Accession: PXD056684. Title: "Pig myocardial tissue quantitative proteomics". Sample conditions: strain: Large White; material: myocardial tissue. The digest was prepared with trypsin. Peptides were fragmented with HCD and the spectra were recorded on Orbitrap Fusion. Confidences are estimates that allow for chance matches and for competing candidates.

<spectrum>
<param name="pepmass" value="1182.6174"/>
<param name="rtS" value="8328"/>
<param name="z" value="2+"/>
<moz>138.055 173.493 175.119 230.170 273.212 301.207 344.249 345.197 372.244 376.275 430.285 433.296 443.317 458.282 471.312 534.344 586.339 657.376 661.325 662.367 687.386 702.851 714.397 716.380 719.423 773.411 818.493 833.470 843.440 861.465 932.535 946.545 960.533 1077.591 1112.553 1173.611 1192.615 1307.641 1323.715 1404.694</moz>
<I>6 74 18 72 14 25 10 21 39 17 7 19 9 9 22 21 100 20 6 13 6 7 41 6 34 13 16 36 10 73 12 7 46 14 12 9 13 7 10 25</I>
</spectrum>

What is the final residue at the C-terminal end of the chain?
Residue: lysine (K).

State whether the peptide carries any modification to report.
Reportable modification: yes; a TMT 6/10/11-plex tag on the N-terminus, deamidation on N10 and a TMT 6/10/11-plex tag on K19.

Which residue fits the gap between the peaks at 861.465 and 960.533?
The gap comes to 99.068. The residue that fits is valine (V), residue mass 99.068.

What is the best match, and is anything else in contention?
{"(tmt)-AAVDAGFVPN(deam)DMQVGQTGK(tmt)": "99%"}

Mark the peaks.
230.170  tag ion
273.212  a_1
301.207  b_1
344.249  a_2
372.244  b_2
376.275  y_1
433.296  y_2
443.317  a_3
471.312  b_3
534.344  y_3
586.339  b_4
657.376  b_5
702.851  y_11^2
714.397  b_6
719.423  y_5
818.493  y_6
833.470  a_7
861.465  b_7
932.535  a_8
946.545  y_7
960.533  b_8
1077.591  y_8
1173.611  parent-18^2
1192.615  y_9
1307.641  y_10
1404.694  y_11